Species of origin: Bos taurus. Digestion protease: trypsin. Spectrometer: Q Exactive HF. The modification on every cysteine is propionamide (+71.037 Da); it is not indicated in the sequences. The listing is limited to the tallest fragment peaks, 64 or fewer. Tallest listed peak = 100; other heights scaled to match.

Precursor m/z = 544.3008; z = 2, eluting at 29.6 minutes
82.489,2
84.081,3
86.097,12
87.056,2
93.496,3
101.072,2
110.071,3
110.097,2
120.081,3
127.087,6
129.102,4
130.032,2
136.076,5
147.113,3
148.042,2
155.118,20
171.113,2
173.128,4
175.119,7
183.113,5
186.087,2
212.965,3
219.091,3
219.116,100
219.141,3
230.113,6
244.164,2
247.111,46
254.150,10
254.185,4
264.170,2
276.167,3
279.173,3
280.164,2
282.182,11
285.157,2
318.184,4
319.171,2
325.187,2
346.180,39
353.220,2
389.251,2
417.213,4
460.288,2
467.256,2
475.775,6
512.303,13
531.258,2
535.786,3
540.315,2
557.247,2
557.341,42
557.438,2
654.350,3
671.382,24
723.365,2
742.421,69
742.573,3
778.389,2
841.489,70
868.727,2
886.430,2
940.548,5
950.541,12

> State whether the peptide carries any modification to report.
Yes. On the peptide: oxidation on M1.

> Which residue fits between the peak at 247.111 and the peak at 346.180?
The difference is 99.069, which corresponds to valine (V), residue mass 99.068.

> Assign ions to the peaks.
175.119 is y1, 276.167 is y2, 389.251 is y3, 460.288 is y4, 557.341 is y5, 279.173 is y5^2, 671.382 is y6, 742.421 is y7, 841.489 is y8, 247.111 is b2, 346.180 is b3, 417.213 is b4, 531.258 is b5, 540.315 is y5-NH3, 183.113 is b2-CH4SO, 282.182 is b3-CH4SO, 353.220 is b4-CH4SO, 219.116 is a2, 318.184 is a3, 512.303 is precursor-CH4SO^2, 535.786 is precursor-NH3^2, 171.113 is VA internal, 186.087 is AN internal, 285.157 is VAN internal, 86.097 is immonium L/I, 87.056 is immonium N

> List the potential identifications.
M(+15.99)VVANPALTR 99%

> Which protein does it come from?
Cysteine sulfinic acid decarboxylase (CSAD, A0AAA9T8U5), residues 487 to 496.

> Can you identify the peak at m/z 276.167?
The signal at m/z 276.167 corresponds to y2, namely the last 2 residues (TR), charge 1+.